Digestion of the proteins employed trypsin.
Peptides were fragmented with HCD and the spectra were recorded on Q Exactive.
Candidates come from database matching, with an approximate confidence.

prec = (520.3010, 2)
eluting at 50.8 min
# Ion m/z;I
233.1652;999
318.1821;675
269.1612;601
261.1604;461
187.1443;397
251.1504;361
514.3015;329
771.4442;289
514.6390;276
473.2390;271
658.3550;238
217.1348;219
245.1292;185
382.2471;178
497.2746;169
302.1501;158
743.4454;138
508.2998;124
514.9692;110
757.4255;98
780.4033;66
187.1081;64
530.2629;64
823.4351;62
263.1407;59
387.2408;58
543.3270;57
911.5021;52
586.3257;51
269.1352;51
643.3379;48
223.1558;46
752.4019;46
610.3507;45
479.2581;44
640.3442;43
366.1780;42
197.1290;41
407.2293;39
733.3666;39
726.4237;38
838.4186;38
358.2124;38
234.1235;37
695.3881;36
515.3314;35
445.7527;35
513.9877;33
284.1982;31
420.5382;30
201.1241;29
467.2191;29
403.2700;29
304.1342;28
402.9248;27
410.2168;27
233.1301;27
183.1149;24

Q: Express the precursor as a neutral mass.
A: Evaluating 2 × (m/z − 1.00728) gives 1038.587 Da.

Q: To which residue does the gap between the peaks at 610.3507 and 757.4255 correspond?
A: The spacing of 147.0748 matches phenylalanine (F), whose residue mass is 147.0684.

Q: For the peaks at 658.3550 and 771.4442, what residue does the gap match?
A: Observed 113.0892, residue mass 113.0841, matched to leucine or isoleucine (L/I).

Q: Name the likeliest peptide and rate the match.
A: KGPFIDLHL
Probability: 0.99

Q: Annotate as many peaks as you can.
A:
251.1504: y2-18
269.1612: y2
302.1501: int GPF
358.2124: int PFI
366.1780: int DLH
382.2471: y3
445.7527: b8-18^2
473.2390: int PFID
479.2581: y4-18
497.2746: y4
515.3314: a5
543.3270: b5
586.3257: int PFIDL
610.3507: y5
640.3442: b6-18
658.3550: b6
743.4454: a7
757.4255: y6
771.4442: b7
911.5021: y8

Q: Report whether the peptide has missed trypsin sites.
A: It contains 1, located after K1.